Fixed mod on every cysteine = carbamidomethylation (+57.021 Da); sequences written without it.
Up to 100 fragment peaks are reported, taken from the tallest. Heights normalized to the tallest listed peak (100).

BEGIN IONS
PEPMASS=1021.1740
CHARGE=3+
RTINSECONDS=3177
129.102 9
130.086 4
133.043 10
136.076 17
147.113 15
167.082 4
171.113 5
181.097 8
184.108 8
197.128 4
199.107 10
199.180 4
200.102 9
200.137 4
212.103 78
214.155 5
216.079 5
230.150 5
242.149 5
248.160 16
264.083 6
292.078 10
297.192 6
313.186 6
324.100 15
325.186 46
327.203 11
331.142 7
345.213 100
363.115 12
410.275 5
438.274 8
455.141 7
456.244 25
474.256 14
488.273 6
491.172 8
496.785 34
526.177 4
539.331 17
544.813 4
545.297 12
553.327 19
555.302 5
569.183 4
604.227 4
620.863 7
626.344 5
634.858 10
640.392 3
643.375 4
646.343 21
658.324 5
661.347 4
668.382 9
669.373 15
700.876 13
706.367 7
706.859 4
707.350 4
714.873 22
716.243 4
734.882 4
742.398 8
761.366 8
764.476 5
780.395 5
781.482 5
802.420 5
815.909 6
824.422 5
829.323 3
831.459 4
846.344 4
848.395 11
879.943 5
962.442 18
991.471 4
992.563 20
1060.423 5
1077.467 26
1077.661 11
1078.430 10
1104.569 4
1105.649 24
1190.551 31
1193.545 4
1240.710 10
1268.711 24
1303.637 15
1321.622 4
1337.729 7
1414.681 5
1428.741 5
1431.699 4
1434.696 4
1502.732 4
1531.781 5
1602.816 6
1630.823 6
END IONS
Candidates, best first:
1) PNILGLRNNIYCMAQLLDNSDTAEPTK: 0.99
Mods: only the fixed ones
Intensity explained: 80%
Bond coverage: 22 of 26
Observed mass: 3060.500 Da
Order not fixed by the main ion series: P1-N2, G5-R7
Annotated peaks: 129.10: y1-H2O, 130.09: y1-NH3, 133.04: immonium C(cam), 136.08: immonium Y, 147.11: y1, 171.11: internal LG, 181.10: internal PT-H2O, 184.11: a2, 199.11: internal PT, 200.10: internal AQ, 212.10: b2, 214.16: internal QL-CO, 230.15: y2-H2O, 242.15: internal QL, 248.16: y2, 264.08: internal CM-CO, 292.08: internal CM, 297.19: a3, 313.19: internal AQL, 324.10: internal YC, 325.19: b3, 327.20: y3-H2O, 331.14: internal MAQ, 345.21: y3, 363.12: internal CMA, 410.28: a4, 438.27: b4, 455.14: internal YCM, 456.24: y4-H2O, 474.26: y4, 488.27: b9-NH3++, 491.17: internal CMAQ, 496.79: b9++, 526.18: internal YCMA, 544.81: b10-NH3++, 545.30: y5, 553.33: b10++, 626.34: b11-NH3++, 634.86: b11++, 646.34: y6, 706.37: b12-NH3++, 707.35: y13-H2O++, 714.87: b12++, 761.37: y7, 764.48: b7, 780.40: b13++, 815.91: b14++, 848.40: y8, 879.94: b15++, 962.44: y9, 992.56: b9, 1077.47: y10, 1105.65: b10, 1190.55: y11, 1240.71: a11, 1268.71: b11, 1303.64: y12, 1414.68: y13-NH3, 1428.74: b12, 1431.70: y13, 1502.73: y14, 1602.82: a14, 1630.82: b14

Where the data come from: Conditions of this sample: run type: standard. MS/MS fragmentation: HCD. No biological sample was used; the peptides were synthesised.